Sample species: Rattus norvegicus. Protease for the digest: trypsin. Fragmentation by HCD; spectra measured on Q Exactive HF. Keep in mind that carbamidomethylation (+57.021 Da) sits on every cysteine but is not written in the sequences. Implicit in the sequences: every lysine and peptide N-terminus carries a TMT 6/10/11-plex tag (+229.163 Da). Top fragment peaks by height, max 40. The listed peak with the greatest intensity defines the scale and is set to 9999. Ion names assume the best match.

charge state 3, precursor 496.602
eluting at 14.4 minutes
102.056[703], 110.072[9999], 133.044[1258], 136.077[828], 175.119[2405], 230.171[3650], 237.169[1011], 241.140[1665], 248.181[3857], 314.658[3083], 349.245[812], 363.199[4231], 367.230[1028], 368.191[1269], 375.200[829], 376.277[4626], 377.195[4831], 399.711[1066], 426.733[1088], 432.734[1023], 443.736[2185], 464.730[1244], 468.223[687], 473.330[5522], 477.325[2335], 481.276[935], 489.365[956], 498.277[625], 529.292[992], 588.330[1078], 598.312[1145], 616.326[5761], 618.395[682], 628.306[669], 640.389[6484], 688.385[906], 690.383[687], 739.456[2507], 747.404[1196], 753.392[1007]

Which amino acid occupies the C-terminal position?
The residue is lysine (K).

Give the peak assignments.
y1 (376.277); y2 (473.330); y2^2 (237.169); y4 (690.383); y5 (747.404); b1 (367.230); b2 (481.276); b2^2 (241.140); b3 (628.306); b3^2 (314.658); b5^2 (399.711); H immonium (110.072); C(cam) immonium (133.044); cleaved tag (230.171)

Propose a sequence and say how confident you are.
* HNM(ox)LGGCPK: very strong

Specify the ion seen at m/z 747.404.
m/z 747.404 represents y5, namely the last 5 residues (GGCPK), charge 1+.